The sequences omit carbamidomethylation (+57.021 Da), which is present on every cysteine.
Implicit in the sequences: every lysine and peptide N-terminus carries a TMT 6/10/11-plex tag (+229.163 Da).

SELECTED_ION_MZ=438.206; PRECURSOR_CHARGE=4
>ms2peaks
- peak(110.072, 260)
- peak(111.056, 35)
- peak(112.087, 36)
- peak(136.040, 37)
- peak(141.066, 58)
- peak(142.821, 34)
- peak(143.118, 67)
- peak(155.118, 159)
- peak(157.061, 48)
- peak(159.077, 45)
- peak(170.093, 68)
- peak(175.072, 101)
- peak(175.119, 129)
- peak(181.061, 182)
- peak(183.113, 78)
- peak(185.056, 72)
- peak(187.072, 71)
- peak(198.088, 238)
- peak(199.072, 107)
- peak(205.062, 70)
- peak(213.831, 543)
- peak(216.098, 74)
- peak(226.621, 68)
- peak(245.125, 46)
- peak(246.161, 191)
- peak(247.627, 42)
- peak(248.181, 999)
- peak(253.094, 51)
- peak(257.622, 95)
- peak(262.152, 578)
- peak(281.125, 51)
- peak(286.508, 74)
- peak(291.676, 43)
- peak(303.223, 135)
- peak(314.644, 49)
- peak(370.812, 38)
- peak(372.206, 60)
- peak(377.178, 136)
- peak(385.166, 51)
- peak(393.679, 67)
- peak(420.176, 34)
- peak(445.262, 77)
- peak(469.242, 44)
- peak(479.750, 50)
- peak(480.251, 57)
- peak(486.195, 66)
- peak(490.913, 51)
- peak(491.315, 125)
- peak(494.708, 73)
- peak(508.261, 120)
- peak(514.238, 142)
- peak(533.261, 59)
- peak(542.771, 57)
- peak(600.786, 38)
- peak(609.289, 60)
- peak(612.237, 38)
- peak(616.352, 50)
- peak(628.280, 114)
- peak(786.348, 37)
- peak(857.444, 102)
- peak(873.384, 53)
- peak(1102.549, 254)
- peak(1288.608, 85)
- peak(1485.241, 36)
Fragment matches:
110.072  imm H
112.087  imm R-NH3
175.119  y(1)
245.125  y(2)-NH3
257.622  y(4)^2+
262.152  y(2)
314.644  y(5)^2+
377.178  y(3)
385.166  y(7)-NH3^2+
393.679  y(7)^2+
486.195  y(9)-NH3^2+
494.708  y(9)^2+
514.238  y(4)
628.280  y(5)
786.348  y(7)
873.384  y(8)
Peptide: NM[+15.9949]TVADSGTNHDSR - 0.99
Molecular formula: C65[13C]4H113N22[15N]O28S
Cleavages seen: 8 of 13
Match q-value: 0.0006
Neutral mass: 1748.795 Da
Residues the ladder does not order: N1-A5, G8-T9

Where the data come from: Organism: Homo sapiens. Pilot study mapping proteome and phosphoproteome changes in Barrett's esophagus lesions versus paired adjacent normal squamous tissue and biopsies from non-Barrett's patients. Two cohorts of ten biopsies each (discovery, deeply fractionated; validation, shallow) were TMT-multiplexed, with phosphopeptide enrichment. Recorded for this sample: material: esophageal biopsy; multiplexed: Barrett's esophagus, paired adjacent normal and non-Barrett's control biopsies. Digest: trypsin. The mass spectrometer used for acquisition was Q Exactive HF-X. Fragment m/z values are singly charged equivalents where a charge could be assigned, and as recorded otherwise.